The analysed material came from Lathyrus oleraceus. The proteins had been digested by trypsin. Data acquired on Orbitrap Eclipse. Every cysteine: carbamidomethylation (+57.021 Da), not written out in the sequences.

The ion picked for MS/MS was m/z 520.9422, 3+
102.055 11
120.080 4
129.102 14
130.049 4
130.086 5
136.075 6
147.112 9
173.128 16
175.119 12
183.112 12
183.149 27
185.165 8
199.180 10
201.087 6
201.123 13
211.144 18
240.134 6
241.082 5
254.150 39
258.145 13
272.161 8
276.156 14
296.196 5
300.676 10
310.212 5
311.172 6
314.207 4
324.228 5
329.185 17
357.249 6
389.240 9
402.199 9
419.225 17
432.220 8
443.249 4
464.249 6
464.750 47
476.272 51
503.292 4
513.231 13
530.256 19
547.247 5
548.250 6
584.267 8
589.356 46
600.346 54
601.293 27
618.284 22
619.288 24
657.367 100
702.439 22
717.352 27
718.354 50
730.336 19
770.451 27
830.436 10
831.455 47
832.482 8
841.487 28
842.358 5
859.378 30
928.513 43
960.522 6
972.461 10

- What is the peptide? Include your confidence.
  KSDAQAEEIISIEK
Confidence: 0.99

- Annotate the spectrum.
  y1 +K	147.112
y2 +E	276.156
y3 +I	389.240
y4 +S	476.272
y5 +I	589.356
y6 +I	702.439
y8 +EE	960.522
b4	402.199
b5 +Q	530.256
b6 +A	601.293
b7 +E	730.336
b8 +E	859.378
b9 +I	972.461
y1-H2O	129.102
y1-NH3	130.086
y2-H2O	258.145
b5-NH3	513.231
b6-NH3	584.267
b8-NH3	842.358
int(IIS-H2O)	296.196
int(IIS)	314.207
int(EIIS)	443.249
imm(E)	102.055
Probable co-eluting peptide: LPIVADAADR [z=2] - y1 175.119, b2 211.144, b3 324.228, y4 432.220, y5 547.247, y6 618.284, y7 717.352, y8 830.436